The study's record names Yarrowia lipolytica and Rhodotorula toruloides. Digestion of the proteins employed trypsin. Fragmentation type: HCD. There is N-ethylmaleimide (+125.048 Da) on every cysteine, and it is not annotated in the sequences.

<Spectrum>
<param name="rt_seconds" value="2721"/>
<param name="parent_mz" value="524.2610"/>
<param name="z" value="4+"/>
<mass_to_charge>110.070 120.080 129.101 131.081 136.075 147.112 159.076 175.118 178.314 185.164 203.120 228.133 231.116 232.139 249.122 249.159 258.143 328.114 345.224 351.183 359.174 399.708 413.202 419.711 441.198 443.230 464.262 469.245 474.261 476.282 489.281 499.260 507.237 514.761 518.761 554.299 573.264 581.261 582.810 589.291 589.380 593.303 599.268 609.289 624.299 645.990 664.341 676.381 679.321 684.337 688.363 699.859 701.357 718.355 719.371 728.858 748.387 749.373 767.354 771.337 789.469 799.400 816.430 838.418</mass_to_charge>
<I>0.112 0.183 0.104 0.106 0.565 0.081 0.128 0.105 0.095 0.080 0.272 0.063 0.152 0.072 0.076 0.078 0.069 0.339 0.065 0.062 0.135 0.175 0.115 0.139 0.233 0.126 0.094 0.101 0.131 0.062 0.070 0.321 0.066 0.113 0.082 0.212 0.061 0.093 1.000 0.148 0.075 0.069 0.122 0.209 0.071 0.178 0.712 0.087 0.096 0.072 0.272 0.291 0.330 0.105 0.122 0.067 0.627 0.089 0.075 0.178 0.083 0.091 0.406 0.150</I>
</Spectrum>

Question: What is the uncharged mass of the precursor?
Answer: The value is 2093.015 Da, the product of (m/z − 1.00728) and 4.

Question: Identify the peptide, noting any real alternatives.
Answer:
1. ASPDDIPAYGGIVHPDGERK (0.99)

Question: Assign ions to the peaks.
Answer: 110.070 (imm(H)) | 129.101 (y1-18) | 131.081 (a2) | 136.075 (imm(Y)) | 147.112 (y1) | 159.076 (b2) | 228.133 (a3) | 328.114 (int. PDD) | 351.183 (y6^2) | 419.711 (y7^2) | 441.198 (int. PDDI) | 443.230 (y12^3) | 469.245 (y8^2) | 489.281 (y4) | 499.260 (y14^3) | 554.299 (y10^2) | 581.261 (b6-18) | 582.810 (y11^2) | 599.268 (b6) | 609.289 (int. PDDIPA) | 645.990 (y18^3) | 664.341 (y12^2) | 684.337 (y6-17) | 699.859 (y13^2) | 701.357 (y6) | 748.387 (y14^2) | 767.354 (b8) | 838.418 (y7)

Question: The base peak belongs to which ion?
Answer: m/z 582.810 is labelled y11^2, which refers to the last 11 residues (GGIVHPDGERK), charge 2+.

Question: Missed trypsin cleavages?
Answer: The count is 1, after R19.